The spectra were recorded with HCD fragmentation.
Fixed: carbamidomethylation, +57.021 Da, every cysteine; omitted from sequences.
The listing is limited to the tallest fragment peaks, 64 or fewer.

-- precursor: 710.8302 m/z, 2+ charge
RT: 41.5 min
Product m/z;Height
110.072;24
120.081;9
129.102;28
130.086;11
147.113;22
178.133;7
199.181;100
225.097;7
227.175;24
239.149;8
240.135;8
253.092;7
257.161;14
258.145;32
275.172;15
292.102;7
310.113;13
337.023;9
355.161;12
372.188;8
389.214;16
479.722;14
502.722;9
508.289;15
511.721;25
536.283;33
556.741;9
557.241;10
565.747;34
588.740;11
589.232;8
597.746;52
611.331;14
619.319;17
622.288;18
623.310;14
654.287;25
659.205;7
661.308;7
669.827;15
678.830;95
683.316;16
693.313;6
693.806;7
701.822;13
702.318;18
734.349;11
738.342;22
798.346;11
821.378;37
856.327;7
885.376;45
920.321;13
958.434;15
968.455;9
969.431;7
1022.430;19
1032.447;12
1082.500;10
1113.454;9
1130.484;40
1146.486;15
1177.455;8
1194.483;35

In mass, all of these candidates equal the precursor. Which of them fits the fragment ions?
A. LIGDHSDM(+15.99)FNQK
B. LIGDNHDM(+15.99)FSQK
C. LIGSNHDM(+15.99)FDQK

Selected: A, LIGDHSDM(+15.99)FNQK.

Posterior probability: 99%
Marked peaks: a2 = 199.181, p-CH4SO(2+) = 678.830, y10(2+) = 597.746, b8 = 885.376, y10-CH4SO = 1130.484, y7-CH4SO = 821.378, y10 = 1194.483, y10-CH4SO(2+) = 565.747, b5 = 536.283, y2-NH3 = 258.145, y1-H2O = 129.102, y8(2+) = 511.721, y11(2+) = 654.287, imm. H = 110.072, b2 = 227.175, y1 = 147.113, b7 = 738.342, y8 = 1022.430, p-NH3(2+) = 702.318, y11-CH4SO(2+) = 622.288, y5-CH4SO = 619.319, y3 = 389.214, y5 = 683.316, a5 = 508.289, y8-CH4SO = 958.434, y2 = 275.172, b10 = 1146.486, y8-CH4SO(2+) = 479.722, y2-H2O = 257.161, b6 = 623.310, p-H2O(2+) = 701.822, internal GDH = 310.113, b9 = 1032.447, y1-NH3 = 130.086, y6 = 798.346, y6-CH4SO = 734.349, y10-H2O(2+) = 588.740, imm. F = 120.081, y3-NH3 = 372.188, y10-NH3(2+) = 589.232, y10-NH3 = 1177.455, internal HS = 225.097, internal DH = 253.092